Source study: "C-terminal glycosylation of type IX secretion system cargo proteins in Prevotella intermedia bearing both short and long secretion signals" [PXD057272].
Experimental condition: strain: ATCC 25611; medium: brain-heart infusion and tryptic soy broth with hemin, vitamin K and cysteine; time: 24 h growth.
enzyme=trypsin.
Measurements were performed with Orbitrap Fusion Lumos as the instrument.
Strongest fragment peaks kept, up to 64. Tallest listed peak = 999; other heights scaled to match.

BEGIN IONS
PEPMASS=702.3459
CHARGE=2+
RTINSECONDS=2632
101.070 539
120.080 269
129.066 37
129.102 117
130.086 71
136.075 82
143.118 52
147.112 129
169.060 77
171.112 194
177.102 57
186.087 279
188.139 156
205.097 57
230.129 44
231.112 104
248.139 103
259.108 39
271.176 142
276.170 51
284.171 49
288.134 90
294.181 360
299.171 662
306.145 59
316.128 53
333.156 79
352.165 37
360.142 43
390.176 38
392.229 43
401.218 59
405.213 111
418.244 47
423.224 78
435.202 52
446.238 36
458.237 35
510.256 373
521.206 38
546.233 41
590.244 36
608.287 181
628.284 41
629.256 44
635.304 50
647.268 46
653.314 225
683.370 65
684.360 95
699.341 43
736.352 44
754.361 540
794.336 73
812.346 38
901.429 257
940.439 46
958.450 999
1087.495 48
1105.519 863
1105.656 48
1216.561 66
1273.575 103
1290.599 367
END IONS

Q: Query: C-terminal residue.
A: Lysine, written K.

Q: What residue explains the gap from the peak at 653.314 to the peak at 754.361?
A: The match is threonine (T): gap 101.047, residue mass 101.048.

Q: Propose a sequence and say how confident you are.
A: IGQFGFTE(me)SEFK, 0.90

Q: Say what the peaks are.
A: y1 = 147.112 | y2 = 294.181 | y3 = 423.224 | y4 = 510.256 | y5 = 653.314 | y6 = 754.361 | y7 = 901.429 | y8 = 958.450 | y9 = 1105.519 | y11 = 1290.599 | b2 = 171.112 | b3 = 299.171 | b4 = 446.238 | y1-H2O = 129.102 | y1-NH3 = 130.086 | y2-H2O = 276.170 | y3-H2O = 405.213 | y5-H2O = 635.304 | y6-H2O = 736.352 | y8-H2O = 940.439 | y10-NH3 = 1216.561 | y10-H2O 2+ = 608.287 | y11-NH3 = 1273.575 | a2 = 143.118 | a3 = 271.176 | a4 = 418.244 | internal-FG-CO = 177.102 | internal-GQ = 186.087 | internal-FG = 205.097 | internal-GFT-H2O = 288.134 | internal-GFT = 306.145 | internal-GQF = 333.156 | internal-FGF = 352.165 | internal-E(me)SE = 360.142 | internal-GQFG = 390.176 | Q immonium = 101.070 | F immonium = 120.080

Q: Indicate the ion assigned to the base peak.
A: At m/z 958.450: y8, corresponding to the last 8 residues (GFTESEFK), charge 1+.

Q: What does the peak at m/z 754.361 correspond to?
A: The peak at m/z 754.361 is the ion y6, which here means the last 6 residues (TESEFK), charge 1+.

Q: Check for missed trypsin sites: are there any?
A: Missed cleavages: none.

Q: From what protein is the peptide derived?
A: Peptidase M16 (CUC04_10990, A0A2G9IDH9), residues 374 to 385 (other genes whose proteins hold it: 13).